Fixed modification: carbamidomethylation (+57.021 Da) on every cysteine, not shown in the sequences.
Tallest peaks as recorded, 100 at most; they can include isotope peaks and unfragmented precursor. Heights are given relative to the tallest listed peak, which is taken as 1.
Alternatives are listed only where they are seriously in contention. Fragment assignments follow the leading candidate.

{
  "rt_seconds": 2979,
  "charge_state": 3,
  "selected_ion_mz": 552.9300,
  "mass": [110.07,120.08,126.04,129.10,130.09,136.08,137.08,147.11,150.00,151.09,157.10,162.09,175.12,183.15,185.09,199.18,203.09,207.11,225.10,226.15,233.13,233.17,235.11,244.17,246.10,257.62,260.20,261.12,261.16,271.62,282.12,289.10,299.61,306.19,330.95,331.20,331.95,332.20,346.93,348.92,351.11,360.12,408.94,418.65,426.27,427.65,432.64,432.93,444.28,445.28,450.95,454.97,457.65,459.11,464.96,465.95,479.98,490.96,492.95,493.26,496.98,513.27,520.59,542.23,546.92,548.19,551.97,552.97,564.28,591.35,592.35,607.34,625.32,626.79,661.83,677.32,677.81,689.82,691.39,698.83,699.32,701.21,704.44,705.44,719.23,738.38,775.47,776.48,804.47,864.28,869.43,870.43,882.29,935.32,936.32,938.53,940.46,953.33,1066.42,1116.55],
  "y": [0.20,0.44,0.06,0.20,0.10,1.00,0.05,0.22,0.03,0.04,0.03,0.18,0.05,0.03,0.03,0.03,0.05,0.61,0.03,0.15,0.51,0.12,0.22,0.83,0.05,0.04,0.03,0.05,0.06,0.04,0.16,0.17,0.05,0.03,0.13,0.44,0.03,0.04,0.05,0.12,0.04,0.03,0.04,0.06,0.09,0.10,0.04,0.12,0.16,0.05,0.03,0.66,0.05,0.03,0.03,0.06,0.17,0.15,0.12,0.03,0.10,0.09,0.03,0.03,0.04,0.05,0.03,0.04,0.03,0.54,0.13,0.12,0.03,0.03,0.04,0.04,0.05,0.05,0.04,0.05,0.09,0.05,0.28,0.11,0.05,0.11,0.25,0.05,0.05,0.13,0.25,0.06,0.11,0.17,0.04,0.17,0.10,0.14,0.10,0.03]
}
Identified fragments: 147.11 y1 +K, 244.17 y2 +P, 331.20 y3 +S, 444.28 y4 +L, 591.35 y5 +F, 704.44 y6 +L, 775.47 y7 +A, 938.53 y8 +Y, 661.83 y11^2 +SHC, 129.10 y1-H2O, 130.09 y1-NH3, 226.15 y2-H2O, 157.10 y3-H2O^2, 426.27 y4-H2O, 282.12 internal-GSH, 445.28 internal-ALFL, 548.19 internal-SHCY, 110.07 imm H, 120.08 imm F, 136.08 imm Y, 137.08 imm Y iso1, 332.20 y3 iso1, 592.35 y5 iso1, 705.44 y6 iso1, 776.48 y7 iso1
Leading candidate: [Carbamyl]-AYGSHCYALFLSPK
Posterior probability: 0.90
Lower-ranked matches: none
PTMs: carbamylation on the N-terminus | Formula: C76H109N19O21S | Calculated monoisotopic mass: 1655.7766 Da | Precursor error: -5.1 ppm | Bonds covered: 9 of 13 | Source protein: Regenerating islet-derived protein 3-alpha (REG3A, Q06141) | Position in protein: 46-59 | Protein's organism: Homo sapiens | Precursor neutral mass: 1655.768 Da | Residues whose order the peaks leave open: A1-G3, S4-C6

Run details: The sample analysed here came from Homo sapiens. Protease used: trypsin. The technique used to fragment the peptides was HCD.